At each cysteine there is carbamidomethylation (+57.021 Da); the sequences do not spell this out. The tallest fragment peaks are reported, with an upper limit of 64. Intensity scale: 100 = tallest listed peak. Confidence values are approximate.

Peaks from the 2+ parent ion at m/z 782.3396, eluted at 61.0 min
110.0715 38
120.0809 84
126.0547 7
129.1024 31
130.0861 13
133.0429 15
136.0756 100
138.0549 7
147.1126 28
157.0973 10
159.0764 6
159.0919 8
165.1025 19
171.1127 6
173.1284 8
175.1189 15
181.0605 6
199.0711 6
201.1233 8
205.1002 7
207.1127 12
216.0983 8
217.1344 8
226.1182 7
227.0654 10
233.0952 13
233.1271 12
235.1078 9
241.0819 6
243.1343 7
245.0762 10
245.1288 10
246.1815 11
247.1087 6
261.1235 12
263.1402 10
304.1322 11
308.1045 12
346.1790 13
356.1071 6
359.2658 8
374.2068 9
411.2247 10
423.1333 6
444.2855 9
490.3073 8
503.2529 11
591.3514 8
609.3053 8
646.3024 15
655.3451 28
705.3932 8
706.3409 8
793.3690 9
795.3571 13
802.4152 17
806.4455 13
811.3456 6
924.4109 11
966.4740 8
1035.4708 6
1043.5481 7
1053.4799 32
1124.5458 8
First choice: EDEECVFPFTYK (leaning)
Neutral mass: 1562.665 Da
Fragment matches: immonium F at 120.0809, y1-H2O at 129.1024, y1-NH3 at 130.0861, immonium C(cam) at 133.0429, immonium Y at 136.0756, y1 at 147.1126, b2-H2O at 227.0654, b2 at 245.0762, internal PFT at 346.1790, b3-H2O at 356.1071, y3 at 411.2247, y5 at 655.3451, y6 at 802.4152

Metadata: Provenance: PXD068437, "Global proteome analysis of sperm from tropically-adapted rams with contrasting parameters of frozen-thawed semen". Sample species: Ovis aries. The protease used was trypsin. Instrument of acquisition: Q Exactive Plus.